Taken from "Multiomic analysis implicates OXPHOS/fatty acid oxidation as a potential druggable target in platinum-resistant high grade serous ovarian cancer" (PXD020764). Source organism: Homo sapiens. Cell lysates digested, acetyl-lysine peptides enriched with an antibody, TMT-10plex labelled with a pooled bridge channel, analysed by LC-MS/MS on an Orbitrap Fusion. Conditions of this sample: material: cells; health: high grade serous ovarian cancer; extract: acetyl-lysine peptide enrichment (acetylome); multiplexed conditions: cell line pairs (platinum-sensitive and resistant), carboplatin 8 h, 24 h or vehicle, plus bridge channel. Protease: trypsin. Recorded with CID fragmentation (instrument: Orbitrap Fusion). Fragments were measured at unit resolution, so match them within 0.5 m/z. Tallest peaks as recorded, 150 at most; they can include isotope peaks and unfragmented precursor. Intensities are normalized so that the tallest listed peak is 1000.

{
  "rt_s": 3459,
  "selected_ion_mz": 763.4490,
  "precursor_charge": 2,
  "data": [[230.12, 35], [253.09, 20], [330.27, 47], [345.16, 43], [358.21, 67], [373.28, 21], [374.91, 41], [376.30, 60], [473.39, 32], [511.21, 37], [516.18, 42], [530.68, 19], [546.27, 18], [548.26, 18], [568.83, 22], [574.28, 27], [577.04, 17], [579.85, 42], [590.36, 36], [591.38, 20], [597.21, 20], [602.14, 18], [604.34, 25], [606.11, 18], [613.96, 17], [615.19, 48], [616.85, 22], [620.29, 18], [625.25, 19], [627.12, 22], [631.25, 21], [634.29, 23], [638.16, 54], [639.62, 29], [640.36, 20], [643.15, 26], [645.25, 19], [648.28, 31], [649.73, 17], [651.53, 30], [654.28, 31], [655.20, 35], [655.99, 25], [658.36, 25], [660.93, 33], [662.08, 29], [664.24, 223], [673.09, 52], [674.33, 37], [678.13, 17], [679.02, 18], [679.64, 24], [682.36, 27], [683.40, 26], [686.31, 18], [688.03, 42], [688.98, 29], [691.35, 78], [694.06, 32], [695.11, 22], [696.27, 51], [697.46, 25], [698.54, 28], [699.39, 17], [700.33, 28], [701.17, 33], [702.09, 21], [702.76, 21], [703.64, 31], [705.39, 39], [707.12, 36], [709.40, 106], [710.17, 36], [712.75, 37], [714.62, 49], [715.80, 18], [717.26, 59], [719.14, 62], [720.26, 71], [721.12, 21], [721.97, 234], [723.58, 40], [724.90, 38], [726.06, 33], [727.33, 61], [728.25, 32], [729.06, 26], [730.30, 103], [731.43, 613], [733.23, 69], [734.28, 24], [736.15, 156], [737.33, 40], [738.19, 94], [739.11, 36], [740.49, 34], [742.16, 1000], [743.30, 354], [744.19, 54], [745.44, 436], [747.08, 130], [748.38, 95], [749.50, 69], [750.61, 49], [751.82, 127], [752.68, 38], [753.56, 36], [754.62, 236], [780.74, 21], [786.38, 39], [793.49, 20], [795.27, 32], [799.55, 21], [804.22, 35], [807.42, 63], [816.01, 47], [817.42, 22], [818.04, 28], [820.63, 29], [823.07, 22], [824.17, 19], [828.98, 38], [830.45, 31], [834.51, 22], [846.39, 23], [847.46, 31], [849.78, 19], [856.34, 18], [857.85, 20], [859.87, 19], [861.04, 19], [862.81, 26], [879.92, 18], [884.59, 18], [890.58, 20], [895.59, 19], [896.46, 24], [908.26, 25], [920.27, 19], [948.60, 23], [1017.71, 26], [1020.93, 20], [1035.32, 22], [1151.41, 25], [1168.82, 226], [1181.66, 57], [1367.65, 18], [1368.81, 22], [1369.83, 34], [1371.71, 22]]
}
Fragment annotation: 330.27 a1 | 345.16 y3 | 358.21 b1 | 731.43 y6 | 754.62 p-H2O++ | 830.45 y7 | 896.46 b6 | 1168.82 y10 | 1181.66 b8
Candidate: (+229.16)-QPLQVTK(+42.01)DLGR (fairly high, 90%)
Modified residues: a TMT 6/10/11-plex tag on the N-terminus and acetylation on K7 | Theoretical neutral mass: 1524.8827 Da | Mass error: +0.5 ppm | Protein's organism: Homo sapiens | Precursor neutral mass: 1524.883 Da | Order not shown by the fragments: P2-Q4, K7-D8, L9-R11